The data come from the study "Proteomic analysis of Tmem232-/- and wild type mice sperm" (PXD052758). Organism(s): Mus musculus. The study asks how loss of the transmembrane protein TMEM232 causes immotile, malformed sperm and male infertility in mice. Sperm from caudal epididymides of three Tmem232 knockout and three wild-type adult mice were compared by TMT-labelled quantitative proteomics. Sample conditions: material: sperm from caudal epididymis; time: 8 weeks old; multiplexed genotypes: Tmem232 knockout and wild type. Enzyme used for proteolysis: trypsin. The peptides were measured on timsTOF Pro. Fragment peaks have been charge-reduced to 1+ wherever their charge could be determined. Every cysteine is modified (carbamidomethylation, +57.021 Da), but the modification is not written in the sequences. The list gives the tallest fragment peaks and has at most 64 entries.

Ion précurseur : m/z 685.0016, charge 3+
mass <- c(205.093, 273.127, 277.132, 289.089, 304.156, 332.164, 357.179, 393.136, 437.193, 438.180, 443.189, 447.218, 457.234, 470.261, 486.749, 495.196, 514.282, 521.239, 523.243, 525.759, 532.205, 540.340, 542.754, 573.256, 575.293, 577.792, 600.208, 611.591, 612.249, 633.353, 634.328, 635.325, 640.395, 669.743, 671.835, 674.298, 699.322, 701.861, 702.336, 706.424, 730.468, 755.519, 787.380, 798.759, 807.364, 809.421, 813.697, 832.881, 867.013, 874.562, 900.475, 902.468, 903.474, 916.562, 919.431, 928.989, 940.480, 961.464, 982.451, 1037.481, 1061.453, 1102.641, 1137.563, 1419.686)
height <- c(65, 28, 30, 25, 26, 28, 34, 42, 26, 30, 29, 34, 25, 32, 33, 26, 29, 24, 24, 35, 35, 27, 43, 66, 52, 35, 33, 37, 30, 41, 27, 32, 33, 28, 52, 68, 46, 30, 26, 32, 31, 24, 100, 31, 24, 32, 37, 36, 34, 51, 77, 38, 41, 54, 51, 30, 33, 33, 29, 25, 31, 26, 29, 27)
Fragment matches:
573.256 y4
674.298 y5 +T
787.380 y6 +L
900.475 y7 +L
1419.686 y12
919.431 b9
809.421 b15(2+)
902.468 y16-H2O(2+)
Top hit: CAGFVVGDLYALLTHTCR [probable]
Modifications: only the fixed ones | Chemical formula: C90H141N25O26S2 | Calculated monoisotopic mass: 2051.9921 Da | Error: -4.4 ppm | Bond coverage: 7 of 17 | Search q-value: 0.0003 | Protein: Peroxisomal ATPase PEX6 (Pex6, Q99LC9) | Protein's organism: Mus musculus | Observed mass: 2051.983 Da